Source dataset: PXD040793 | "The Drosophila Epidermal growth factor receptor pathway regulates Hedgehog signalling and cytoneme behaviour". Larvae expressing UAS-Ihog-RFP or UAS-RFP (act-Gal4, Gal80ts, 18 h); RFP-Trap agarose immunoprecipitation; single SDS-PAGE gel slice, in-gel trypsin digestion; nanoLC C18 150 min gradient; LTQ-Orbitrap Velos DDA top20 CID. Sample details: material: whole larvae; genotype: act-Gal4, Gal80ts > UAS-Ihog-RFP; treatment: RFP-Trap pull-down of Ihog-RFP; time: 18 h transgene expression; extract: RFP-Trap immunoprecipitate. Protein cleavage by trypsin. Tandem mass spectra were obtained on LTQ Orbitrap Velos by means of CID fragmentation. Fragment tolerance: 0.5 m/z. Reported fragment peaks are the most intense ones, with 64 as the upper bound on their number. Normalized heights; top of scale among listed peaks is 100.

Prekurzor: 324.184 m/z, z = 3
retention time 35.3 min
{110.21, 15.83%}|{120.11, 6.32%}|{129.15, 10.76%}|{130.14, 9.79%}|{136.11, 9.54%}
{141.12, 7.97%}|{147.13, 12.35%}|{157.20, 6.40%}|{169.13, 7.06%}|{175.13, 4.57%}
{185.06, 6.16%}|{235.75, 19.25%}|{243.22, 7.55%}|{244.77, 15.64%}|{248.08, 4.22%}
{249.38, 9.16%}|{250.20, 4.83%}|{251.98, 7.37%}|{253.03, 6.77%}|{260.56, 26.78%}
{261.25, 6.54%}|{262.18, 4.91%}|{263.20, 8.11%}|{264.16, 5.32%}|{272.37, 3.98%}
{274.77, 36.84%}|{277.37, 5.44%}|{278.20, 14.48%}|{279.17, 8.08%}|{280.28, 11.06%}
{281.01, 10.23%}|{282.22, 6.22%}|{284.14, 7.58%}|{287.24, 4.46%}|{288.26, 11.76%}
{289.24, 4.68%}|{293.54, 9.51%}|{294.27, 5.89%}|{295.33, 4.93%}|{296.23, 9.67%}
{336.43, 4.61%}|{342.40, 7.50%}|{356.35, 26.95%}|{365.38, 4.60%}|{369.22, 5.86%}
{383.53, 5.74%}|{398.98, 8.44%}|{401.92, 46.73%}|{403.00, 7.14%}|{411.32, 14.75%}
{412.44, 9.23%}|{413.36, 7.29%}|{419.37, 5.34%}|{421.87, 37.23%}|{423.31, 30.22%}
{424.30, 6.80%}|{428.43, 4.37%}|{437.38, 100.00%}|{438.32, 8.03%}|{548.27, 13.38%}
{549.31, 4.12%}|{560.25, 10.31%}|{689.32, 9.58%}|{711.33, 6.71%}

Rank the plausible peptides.
PALEHYIK
P(correct): 99%
Alternatives: none

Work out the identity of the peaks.
110.21 = Imm-H | 129.15 = y1-H2O+ | 136.11 = Imm-Y | 141.12 = a2+ | 147.13 = y1+ | 169.13 = b2+ | 243.22 = y2-NH3+ | 274.77 = b5++ | 281.01 = y4++ | 356.35 = b6++ | 401.92 = y6++ | 411.32 = b4+ | 423.31 = y3+ | 424.30 = y3+ 13C | 437.38 = y7++ | 548.27 = b5+ | 549.31 = b5+ 13C | 560.25 = y4+ | 689.32 = y5+ | 711.33 = b6+

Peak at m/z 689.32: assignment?
The peak at m/z 689.32 is the ion y5+, which here means the last 5 residues (EHYIK), charge 1+.